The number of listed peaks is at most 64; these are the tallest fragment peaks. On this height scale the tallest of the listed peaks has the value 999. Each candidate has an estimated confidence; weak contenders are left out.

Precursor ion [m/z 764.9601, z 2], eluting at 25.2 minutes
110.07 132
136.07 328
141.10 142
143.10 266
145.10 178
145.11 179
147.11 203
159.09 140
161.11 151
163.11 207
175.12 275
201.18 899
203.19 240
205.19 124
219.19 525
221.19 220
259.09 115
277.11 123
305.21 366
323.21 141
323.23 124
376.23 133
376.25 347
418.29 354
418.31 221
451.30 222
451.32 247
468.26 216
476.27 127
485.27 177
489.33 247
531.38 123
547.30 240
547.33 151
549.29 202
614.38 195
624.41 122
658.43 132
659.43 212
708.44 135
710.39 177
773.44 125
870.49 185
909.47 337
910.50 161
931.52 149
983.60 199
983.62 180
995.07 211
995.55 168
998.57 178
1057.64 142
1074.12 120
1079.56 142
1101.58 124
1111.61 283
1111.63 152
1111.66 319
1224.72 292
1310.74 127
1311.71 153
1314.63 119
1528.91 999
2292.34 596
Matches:
1. [+304.2054]-ILQGGTGIPNVR | 90%
Chemical formula: C60[13C]7H117N20[15N]O19
Precursor error: +1.1 ppm
Matched intensity: 18%
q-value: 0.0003
Explained peaks: y_1 175.12, y_4 485.27, y_9 870.49, y_11 1111.63, b_2 531.38, b_3 659.43, y_4-NH3 468.26, y_11-H2O++ 547.30, precursor 1528.91

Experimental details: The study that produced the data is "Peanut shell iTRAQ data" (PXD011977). The sample was sourced from Arachis hypogaea. The sample: run type: fraction series; material: shell; extract: high-pH reversed-phase peptide fraction; itraq channels: mixed treatment conditions. The digestion used trypsin. These spectra were measured on TripleTOF 5600.